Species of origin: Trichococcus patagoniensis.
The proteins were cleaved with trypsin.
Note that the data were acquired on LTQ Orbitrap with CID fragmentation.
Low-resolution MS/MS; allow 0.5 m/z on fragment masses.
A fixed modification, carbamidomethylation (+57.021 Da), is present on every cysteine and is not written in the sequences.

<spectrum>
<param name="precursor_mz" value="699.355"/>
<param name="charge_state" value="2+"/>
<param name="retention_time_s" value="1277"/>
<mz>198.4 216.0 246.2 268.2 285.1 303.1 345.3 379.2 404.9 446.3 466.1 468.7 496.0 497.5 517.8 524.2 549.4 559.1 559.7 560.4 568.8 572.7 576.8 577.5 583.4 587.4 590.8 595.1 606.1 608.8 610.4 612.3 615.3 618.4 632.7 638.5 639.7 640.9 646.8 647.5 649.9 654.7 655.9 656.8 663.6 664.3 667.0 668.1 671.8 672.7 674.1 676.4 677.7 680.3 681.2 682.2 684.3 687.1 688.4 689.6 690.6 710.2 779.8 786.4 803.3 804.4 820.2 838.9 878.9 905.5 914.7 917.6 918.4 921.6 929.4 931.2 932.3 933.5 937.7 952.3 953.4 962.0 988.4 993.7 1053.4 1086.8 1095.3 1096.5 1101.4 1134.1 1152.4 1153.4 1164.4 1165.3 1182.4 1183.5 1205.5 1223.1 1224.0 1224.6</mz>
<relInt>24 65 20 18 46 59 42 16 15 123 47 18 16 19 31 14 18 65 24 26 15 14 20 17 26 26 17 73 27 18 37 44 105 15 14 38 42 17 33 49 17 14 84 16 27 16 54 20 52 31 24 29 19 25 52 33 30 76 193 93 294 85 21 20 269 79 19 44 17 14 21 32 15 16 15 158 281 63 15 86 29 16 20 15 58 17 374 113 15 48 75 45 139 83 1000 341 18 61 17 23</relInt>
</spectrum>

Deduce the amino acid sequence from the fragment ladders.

For the precursor at m/z 699.355 in charge state 2+, the neutral mass is 1396.695 Da.

Start at 19.018 (water plus a proton) and follow the y series from the C-terminus:
y(n) 446.3: +427.3 = a gap, left open
y(n) 559.1: +112.8 = L/I
y(n) 688.4: +129.3 = E
y(n) 803.3: +114.9 = D
y(n) 932.3: +129.0 = E
y(n) 1095.3: +163.0 = Y
y(n) 1182.4: +87.1 = S
Between the last y ion and the whole peptide (MH+): 215.3 = a gap (could be K/Q + S, or N + T, in either order)

b series, read from the N-terminus, beginning at a proton (1.007):
b2 216.0: +215.0 = a gap (could be K/Q + S, or N + T, in either order)
b3 303.1: +87.1 = S
b4 466.1: +163.0 = Y
b5 595.1: +129.0 = E
b6 710.2: +115.1 = D
b8 952.3: +242.1 = a gap (could be E + L/I, or K/Q + N, in either order)
b9 1053.4: +101.1 = T
b10 1152.4: +99.0 = V
Step from the final b ion to the whole peptide (MH+ - H2O): 227.3 = a gap (could be A + R, or K/Q + V, or L/I + N, in either order)

These singly charged ions give only part of the sequence: <215.0>SYEDELTV<227.3>. L is written for L/I.

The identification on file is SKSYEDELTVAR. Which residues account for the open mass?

- SK: calculated 215.127, observed 215.0
- AR: calculated 227.138, observed 227.3
Whole peptide: calculated 1396.683 Da, measured 1396.695.

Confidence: very high
Interpreted peaks: b2 216.0 | b3-H2O 285.1 | b3 303.1 | y4 446.3 | b4 466.1 | y5 559.1 | b5 595.1 | y11 2+ 655.9 | y6 688.4 | b6 710.2 | y7 803.3 | y7 isotope 804.4 | y8 932.3 | y8 isotope 933.5 | b8 952.3 | b8 isotope 953.4 | b9 1053.4 | y9 1095.3 | b10 1152.4 | b10 isotope 1153.4 | y10-H2O 1164.4 | y10-H2O isotope 1165.3 | y10 1182.4 | y10 isotope 1183.5